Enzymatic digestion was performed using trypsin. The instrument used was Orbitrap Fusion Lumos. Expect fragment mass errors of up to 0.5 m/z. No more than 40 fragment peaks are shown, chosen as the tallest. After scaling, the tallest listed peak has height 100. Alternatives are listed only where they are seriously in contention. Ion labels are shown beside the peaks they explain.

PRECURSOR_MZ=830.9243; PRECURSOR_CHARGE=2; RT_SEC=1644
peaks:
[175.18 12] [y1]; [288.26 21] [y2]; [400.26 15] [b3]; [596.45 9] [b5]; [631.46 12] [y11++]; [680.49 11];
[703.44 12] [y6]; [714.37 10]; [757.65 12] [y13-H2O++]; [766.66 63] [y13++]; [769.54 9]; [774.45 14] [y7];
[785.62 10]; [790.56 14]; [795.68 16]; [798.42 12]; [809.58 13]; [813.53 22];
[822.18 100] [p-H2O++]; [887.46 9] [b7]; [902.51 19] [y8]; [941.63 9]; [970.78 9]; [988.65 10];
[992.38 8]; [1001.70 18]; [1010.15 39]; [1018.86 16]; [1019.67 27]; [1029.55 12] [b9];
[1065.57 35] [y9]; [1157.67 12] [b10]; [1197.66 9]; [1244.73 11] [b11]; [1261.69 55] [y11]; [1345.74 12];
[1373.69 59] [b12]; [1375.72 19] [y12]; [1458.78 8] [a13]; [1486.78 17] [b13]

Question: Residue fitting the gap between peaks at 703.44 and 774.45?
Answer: Observed difference: 71.01. Matching residue: alanine (A). Residue mass: 71.04.

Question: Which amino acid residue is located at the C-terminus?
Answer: Arginine (R).

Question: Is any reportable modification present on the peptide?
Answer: No, nothing to report.

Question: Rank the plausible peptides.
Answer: ERNPVYQAAQSEIR
Est. probability: 0.99

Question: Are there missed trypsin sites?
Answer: Yes, 1; the enzyme did not cut after R2.

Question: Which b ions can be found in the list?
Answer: b3, b5, b7, b9, b10, b11, b12 and b13.

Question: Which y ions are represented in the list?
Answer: y1, y2, y6, y7, y8, y9, y11, y12 and y13.